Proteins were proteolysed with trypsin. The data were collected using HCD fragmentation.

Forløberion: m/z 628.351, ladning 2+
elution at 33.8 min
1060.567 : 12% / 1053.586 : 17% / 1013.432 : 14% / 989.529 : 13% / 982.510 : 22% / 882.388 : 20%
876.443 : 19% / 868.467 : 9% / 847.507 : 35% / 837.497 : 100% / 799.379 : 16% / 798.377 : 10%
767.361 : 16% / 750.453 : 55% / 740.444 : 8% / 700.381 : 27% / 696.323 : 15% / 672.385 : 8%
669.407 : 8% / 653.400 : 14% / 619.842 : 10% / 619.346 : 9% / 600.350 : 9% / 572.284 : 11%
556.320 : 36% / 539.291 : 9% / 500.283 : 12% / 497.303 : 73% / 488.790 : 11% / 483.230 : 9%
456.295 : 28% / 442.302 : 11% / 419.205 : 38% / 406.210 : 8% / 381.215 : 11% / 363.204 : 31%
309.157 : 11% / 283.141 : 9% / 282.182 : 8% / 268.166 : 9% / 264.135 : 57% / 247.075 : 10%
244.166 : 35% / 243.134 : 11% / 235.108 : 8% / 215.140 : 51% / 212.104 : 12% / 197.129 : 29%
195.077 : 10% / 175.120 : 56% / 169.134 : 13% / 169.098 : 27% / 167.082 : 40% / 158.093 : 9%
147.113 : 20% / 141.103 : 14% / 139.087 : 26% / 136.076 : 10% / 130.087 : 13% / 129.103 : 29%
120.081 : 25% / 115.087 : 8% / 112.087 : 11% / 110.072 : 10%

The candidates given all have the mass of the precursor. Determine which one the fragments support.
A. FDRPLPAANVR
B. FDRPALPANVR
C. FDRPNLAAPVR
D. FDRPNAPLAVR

B: FDRPALPANVR.

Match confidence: firm, 99%
Fragment ions: 112.087: immonium R-NH3; 120.081: immonium F; 158.093: y1-NH3; 175.120: y1; 235.108: a2; 282.182: internal-PAL; 283.141: internal-PAN; 419.205: b3; 488.790: y9-NH3²⁺; 497.303: y9²⁺; 539.291: y5-NH3; 556.320: y5; 619.346: p-H2O²⁺; 619.842: p-NH3²⁺; 669.407: y6; 672.385: a6; 700.381: b6; 740.444: y7; 837.497: y8; 868.467: b8; 982.510: b9